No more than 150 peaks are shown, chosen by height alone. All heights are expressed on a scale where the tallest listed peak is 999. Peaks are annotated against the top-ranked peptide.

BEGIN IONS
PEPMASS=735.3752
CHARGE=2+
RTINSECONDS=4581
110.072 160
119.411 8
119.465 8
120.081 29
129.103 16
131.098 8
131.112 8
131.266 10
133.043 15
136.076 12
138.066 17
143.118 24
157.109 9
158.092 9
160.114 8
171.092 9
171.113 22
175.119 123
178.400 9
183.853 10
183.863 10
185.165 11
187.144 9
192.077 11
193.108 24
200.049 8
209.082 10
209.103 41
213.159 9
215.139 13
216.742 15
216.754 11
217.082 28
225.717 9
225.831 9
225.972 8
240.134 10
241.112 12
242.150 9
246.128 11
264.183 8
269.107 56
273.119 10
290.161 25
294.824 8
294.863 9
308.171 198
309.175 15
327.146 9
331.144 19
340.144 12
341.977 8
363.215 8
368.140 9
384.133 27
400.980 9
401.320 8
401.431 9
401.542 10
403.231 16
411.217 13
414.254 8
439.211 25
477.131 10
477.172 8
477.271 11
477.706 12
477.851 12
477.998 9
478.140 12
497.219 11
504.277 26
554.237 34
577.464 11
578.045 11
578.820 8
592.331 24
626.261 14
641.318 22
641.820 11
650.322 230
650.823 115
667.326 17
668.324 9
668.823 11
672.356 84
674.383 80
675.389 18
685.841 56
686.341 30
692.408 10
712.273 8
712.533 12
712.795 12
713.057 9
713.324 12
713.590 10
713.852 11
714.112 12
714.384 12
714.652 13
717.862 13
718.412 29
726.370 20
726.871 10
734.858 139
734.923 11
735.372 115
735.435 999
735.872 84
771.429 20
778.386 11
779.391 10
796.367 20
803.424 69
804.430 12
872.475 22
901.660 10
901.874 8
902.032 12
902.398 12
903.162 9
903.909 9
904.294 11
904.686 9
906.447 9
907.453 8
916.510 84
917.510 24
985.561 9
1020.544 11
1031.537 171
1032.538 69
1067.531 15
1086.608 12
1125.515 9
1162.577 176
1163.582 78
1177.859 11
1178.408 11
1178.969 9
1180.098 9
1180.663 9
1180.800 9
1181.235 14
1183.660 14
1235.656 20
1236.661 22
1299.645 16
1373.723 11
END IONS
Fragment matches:
175.119	y1 +R
403.231	y3 +LD
504.277	y4 +T
674.383	y6 +GL
803.424	y7 +E
916.510	y8 +L
1031.537	y9 +D
1162.577	y10 +M
1299.645	y11 +H
650.322	y11++
685.841	y12++ +A
171.113	b2 +VA
308.171	b3 +H
439.211	b4 +M
554.237	b5 +D
667.326	b6 +L
796.367	b7 +E
157.109	y1-H2O
158.092	y1-NH3
273.119	y2-NH3
641.318	y11-H2O++
290.161	b3-H2O
143.118	a2
411.217	a4
726.370	p-H2O++
735.372	p++
187.144	internal LT-CO
209.103	internal AH
215.139	internal LT
241.112	internal HM-CO
269.107	internal HM
340.144	internal AHM
384.133	internal HMD
497.219	internal HMDL
110.072	immonium H
309.175	b3 iso1
641.820	y11-H2O++ iso1
650.823	y11++ iso1
668.324	b6 iso1
675.389	y6 iso1
686.341	y12++ iso1
726.871	p-H2O++ iso1
735.872	p++ iso1
804.430	y7 iso1
917.510	y8 iso1
1032.538	y9 iso1
1163.582	y10 iso1
Putative IDs: {"VAHMDLEGLTLDR": "confident, 99%"}
PTMs: none; Theoretical neutral mass: 1468.7344 Da; Mass error: +1.0 ppm; Explained intensity: 50%; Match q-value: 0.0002; Source protein: Argininosuccinate synthase (A0A0F7SMM1); Species: Phaffia rhodozyma; Measured neutral mass: 1468.736 Da

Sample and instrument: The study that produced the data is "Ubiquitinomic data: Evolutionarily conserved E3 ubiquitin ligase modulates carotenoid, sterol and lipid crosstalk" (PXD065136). The sample was prepared from Phaffia rhodozyma. For digestion, trypsin was used. Instrument: Q Exactive HF-X, HCD.